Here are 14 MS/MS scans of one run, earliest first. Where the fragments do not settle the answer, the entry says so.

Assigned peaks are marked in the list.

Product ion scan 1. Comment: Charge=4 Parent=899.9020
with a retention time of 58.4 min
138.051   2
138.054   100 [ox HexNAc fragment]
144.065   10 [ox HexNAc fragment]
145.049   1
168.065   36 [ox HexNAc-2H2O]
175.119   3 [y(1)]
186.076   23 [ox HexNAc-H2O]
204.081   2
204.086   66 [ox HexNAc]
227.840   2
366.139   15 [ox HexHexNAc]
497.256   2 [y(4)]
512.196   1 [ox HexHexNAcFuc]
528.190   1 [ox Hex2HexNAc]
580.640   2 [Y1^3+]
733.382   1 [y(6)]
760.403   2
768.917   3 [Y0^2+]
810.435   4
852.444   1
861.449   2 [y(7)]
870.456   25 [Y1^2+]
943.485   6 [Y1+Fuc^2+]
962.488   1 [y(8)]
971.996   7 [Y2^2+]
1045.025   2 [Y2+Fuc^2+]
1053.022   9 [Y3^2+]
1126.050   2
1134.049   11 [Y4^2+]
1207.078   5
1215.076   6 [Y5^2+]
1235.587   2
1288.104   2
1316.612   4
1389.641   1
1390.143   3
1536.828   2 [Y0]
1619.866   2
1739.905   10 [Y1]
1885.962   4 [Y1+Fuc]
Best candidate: [TMTpro]-GNVTQHVQGHR plus an N-glycan near 2060 Da; its composition is open
Estimated probability: 0.90

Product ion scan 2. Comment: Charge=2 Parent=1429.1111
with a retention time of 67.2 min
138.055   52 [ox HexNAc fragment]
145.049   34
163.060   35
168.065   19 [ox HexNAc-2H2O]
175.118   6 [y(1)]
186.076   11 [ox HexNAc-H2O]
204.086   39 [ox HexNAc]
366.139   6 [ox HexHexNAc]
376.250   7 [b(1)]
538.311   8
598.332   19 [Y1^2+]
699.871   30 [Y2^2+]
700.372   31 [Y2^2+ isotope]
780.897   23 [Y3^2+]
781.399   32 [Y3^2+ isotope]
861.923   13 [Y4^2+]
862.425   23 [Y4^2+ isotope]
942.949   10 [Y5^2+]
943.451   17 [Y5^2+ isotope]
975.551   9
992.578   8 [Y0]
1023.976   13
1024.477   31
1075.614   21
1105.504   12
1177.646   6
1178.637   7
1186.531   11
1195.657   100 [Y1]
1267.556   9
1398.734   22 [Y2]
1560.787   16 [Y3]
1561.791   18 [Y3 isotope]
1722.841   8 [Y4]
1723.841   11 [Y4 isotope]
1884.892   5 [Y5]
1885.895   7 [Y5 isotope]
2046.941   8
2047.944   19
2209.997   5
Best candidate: [TMTpro]-AAN[Glycan:HexNAc2Hex9]GSLR
Estimated probability: 0.90
Formula: C105[13C]7H190N14[15N]2O68 | Calculated monoisotopic mass: 2856.2077 Da | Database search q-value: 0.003 | Protein's organism: Homo sapiens

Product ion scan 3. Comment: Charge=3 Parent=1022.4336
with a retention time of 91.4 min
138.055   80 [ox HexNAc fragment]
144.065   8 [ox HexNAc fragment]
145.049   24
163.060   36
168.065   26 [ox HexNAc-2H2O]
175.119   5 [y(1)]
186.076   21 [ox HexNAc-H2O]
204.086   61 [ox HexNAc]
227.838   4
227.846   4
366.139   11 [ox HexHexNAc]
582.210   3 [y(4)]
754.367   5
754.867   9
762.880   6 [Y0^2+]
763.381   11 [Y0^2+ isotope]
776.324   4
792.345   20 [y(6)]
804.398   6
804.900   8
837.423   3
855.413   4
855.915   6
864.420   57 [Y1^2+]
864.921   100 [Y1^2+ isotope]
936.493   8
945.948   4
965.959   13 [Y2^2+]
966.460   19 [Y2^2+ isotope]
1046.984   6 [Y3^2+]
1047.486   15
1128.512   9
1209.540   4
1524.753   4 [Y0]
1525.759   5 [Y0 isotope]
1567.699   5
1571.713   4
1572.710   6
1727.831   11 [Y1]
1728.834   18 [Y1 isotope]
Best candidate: [TMTpro]-N[Glycan:HexNAc2Hex7]QSVPLSC[Carbamidomethyl]C[Carbamidomethyl]R
Estimated probability: 0.90
Formula: C113[13C]7H202N20[15N]2O65S2 | Calculated monoisotopic mass: 3064.2794 Da | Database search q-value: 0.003 | Protein's organism: Homo sapiens

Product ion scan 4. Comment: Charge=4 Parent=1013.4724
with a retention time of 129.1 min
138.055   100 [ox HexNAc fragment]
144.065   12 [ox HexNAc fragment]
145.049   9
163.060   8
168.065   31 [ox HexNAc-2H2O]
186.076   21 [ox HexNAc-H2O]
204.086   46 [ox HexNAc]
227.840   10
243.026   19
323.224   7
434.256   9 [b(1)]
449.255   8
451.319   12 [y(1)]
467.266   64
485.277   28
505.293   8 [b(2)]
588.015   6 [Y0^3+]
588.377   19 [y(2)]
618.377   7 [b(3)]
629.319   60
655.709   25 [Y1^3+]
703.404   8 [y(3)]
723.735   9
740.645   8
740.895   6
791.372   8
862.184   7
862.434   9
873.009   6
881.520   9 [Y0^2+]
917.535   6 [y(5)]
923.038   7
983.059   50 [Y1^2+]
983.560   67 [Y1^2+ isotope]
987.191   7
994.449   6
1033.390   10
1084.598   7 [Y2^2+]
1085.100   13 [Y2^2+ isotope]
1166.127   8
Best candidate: [TMTpro]-EAINITLDHK[TMTpro] with an N-glycan of about 2288 Da, composition not settled, taking the precursor as the M+1 isotope peak
Estimated probability: 0.90

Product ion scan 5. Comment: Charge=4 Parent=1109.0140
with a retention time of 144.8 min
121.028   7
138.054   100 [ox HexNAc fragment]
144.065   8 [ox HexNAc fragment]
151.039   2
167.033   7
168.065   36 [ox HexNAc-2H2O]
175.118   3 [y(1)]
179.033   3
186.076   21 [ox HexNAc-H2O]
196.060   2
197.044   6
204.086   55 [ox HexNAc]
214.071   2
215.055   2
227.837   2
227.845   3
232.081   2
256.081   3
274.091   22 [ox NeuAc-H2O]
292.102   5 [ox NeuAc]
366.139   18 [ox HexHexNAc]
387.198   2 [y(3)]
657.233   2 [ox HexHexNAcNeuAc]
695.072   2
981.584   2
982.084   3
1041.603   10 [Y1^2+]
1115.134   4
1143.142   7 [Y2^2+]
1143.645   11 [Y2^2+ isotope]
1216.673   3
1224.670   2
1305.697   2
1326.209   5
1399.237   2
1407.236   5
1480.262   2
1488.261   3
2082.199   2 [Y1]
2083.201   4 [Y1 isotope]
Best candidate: [TMTpro]-K[TMTpro]IN[Glycan:HexNAc5Hex5Fuc1NeuAc2]SSLQLPDR
Estimated probability: 0.90
Formula: C168[13C]14H304N26[15N]4O94 | Calculated monoisotopic mass: 4432.0281 Da | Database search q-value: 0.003 | Protein's organism: Homo sapiens

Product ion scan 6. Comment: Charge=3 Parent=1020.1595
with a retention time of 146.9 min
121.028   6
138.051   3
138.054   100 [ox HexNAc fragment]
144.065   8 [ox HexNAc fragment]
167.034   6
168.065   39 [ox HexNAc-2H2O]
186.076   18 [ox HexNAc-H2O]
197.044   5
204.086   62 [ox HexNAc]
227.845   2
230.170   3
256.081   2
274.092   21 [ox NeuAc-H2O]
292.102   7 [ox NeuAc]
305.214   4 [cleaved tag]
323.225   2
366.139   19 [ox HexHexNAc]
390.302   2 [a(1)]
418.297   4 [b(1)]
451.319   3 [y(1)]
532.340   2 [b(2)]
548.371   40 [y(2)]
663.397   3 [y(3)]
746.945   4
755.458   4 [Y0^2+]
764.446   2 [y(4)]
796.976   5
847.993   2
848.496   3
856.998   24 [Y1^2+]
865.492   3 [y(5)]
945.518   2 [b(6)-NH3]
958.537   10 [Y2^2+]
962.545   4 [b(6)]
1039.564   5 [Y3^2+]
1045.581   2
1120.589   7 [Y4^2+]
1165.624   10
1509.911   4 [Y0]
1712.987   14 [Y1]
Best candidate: [TMTpro]-LN[Glycan:HexNAc3Hex4NeuAc1]LTTDPK[TMTpro]
Estimated probability: 0.90
Formula: C114[13C]14H214N16[15N]4O63 | Calculated monoisotopic mass: 3057.4508 Da | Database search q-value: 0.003 | Protein's organism: Homo sapiens

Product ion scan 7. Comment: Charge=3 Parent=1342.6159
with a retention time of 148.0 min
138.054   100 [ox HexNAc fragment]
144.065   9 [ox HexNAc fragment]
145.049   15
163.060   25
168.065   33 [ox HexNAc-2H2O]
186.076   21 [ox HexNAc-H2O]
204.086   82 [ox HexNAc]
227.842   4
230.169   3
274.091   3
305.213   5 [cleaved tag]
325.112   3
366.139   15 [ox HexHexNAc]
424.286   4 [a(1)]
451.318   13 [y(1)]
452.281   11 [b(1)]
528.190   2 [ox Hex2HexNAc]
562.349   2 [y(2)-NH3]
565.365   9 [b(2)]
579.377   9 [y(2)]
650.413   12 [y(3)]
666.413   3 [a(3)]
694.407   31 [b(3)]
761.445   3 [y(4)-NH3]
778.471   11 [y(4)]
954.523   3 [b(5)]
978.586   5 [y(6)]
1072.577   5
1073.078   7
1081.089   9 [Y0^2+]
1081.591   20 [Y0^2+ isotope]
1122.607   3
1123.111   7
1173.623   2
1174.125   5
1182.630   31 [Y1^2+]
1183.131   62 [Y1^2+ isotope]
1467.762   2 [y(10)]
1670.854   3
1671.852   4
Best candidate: [TMTpro]-FLEPYNDSIQAQK[TMTpro], glycosylated (about 1865 Da of glycan, composition uncertain)
Estimated probability: 0.90

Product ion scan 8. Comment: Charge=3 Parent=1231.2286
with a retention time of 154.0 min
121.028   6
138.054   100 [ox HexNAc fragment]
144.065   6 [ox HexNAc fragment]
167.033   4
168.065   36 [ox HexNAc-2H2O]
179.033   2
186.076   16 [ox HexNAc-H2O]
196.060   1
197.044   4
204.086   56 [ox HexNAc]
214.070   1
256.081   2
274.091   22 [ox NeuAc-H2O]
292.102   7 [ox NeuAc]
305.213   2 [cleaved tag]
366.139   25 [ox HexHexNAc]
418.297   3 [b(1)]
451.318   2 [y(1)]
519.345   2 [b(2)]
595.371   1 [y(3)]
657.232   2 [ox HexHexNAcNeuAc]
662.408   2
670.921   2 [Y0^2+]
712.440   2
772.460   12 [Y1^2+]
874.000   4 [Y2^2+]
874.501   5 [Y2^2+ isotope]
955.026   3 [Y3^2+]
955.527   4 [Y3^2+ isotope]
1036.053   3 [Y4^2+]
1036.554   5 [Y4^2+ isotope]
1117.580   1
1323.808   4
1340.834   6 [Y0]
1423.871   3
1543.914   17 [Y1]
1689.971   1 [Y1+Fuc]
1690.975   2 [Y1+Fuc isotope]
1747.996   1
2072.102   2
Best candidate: [TMTpro]-LTLN[Glycan:HexNAc4Hex5Fuc1NeuAc2]GSK[TMTpro]
Estimated probability: 0.90
Formula: C137[13C]14H253N17[15N]4O82 | Calculated monoisotopic mass: 3690.6624 Da | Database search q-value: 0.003

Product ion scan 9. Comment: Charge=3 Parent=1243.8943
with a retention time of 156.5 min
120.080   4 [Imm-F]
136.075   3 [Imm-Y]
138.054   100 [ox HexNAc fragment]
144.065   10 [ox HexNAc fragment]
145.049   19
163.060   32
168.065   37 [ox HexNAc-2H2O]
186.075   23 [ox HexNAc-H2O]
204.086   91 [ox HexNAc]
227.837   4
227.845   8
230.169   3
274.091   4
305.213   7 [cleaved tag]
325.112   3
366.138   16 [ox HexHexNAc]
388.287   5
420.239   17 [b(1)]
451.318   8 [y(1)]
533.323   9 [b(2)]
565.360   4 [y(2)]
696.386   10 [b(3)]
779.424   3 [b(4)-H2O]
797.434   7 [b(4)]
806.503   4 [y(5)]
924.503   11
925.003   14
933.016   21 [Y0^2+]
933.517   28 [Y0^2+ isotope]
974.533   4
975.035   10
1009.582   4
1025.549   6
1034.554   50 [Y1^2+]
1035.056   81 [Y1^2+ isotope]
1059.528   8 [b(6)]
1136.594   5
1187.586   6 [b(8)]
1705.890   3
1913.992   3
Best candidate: [TMTpro]-DIYTFDGALNK[TMTpro] with an N-glycan of about 1865 Da, composition not settled
Estimated probability: 0.90

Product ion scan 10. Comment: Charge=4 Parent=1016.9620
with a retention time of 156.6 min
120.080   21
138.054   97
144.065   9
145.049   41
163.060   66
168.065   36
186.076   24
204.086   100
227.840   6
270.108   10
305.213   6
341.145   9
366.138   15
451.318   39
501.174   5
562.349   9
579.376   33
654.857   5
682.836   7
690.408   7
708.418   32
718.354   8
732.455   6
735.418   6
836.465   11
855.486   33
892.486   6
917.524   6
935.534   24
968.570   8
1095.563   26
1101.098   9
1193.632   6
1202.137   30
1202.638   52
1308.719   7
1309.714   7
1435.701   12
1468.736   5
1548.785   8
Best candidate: not identified

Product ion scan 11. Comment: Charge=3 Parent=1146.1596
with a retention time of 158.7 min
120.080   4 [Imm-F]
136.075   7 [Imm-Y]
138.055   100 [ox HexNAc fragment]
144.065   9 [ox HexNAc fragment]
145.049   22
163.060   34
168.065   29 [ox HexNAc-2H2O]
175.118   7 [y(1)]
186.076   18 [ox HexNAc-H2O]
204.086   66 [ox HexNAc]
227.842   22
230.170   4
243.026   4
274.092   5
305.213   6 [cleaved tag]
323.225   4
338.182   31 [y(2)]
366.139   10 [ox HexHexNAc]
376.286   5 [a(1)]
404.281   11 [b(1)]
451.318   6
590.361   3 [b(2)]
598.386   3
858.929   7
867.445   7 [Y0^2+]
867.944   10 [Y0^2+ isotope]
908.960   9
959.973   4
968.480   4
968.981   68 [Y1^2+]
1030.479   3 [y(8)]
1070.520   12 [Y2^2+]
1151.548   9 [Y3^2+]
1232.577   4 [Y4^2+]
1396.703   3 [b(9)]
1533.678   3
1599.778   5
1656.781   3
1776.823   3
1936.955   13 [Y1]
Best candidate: [TMTpro]-VWNSTFIEDYR, glycosylated (about 1703 Da of glycan, composition uncertain)
Estimated probability: 0.90

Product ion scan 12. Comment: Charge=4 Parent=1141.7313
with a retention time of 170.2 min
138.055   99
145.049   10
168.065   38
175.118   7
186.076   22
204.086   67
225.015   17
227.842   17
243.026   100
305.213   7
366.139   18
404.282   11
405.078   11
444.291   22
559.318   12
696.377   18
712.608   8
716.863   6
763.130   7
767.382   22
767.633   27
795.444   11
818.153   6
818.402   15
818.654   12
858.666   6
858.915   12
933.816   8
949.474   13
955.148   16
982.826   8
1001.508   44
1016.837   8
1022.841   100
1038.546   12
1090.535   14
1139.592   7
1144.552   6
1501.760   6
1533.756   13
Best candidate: not identified

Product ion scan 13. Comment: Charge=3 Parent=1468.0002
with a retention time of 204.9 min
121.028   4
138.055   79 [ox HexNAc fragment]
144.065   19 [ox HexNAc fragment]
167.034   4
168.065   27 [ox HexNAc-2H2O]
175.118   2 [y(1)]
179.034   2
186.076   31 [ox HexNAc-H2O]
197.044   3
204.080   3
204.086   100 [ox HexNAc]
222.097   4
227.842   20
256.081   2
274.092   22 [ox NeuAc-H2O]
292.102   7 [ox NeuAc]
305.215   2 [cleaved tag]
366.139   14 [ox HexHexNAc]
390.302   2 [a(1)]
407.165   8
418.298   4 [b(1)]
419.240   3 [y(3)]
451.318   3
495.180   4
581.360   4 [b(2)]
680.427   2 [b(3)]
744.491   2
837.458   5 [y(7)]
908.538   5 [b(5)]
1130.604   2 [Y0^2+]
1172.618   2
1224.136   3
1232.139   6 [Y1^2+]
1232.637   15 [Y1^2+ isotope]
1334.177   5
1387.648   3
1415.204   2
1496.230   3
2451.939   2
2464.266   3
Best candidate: [TMTpro]-IYVLDGTQN[Glycan:HexNAc6Hex3Fuc1NeuAc1]DTAFVFPR
Estimated probability: 0.90
Formula: C181[13C]7H294N30[15N]2O87 | Calculated monoisotopic mass: 4400.9741 Da | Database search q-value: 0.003 | Protein's organism: Homo sapiens

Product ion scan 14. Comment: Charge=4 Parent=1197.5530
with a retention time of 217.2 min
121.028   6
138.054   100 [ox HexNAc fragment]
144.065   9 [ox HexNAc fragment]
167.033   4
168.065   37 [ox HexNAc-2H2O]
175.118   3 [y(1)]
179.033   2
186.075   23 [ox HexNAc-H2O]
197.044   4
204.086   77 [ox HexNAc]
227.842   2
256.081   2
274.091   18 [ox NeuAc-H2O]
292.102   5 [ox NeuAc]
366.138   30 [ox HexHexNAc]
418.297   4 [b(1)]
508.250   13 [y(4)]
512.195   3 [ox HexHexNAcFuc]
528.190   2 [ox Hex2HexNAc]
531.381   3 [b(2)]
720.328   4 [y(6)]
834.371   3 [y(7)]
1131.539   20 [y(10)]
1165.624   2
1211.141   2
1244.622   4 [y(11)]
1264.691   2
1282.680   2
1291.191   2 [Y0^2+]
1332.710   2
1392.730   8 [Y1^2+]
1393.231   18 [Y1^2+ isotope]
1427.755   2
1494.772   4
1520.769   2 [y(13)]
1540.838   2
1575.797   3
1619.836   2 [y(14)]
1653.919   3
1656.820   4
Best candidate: [TMTpro]-LLNTTDVYLLPSLNPDGFER, glycosylated (about 2206 Da of glycan, composition uncertain)
Estimated probability: 0.90

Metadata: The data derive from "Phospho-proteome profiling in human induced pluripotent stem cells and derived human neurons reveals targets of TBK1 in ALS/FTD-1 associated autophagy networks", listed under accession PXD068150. The biological material was derived from Homo sapiens. The sample: method: TMTpro 18-plex, Orbitrap HCD MS2. Enzymatic digestion was performed using trypsin. Spectra were acquired by HCD fragmentation.